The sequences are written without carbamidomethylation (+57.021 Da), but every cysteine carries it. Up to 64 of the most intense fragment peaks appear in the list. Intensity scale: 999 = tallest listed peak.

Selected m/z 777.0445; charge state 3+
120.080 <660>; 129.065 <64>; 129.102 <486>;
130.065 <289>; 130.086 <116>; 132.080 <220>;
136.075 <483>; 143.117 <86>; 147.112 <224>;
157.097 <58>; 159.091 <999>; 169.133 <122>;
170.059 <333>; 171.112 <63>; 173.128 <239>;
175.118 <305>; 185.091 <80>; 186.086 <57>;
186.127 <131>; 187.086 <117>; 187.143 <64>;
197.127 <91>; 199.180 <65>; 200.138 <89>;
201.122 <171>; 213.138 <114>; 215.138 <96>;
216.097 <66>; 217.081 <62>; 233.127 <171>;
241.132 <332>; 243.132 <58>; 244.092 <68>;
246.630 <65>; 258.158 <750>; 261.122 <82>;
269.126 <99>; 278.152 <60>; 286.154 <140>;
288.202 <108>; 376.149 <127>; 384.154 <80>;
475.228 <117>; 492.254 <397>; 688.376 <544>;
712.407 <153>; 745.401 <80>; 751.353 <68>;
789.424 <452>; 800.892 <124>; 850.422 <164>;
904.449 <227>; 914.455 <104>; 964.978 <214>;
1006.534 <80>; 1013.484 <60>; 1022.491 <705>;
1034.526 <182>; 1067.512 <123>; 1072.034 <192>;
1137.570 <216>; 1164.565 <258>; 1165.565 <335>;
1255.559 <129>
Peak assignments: none made
Leading candidate: not identified
Measured neutral mass: 2328.112 Da

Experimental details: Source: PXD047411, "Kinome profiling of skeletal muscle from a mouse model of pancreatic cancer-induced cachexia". Sample origin: Mus musculus. Sample details: strain: C57BL/6J; material: quadriceps muscle; extract: multiplexed kinase inhibitor bead enrichment. Enzyme: trypsin. Precursors were fragmented using HCD; instrument: Q Exactive HF.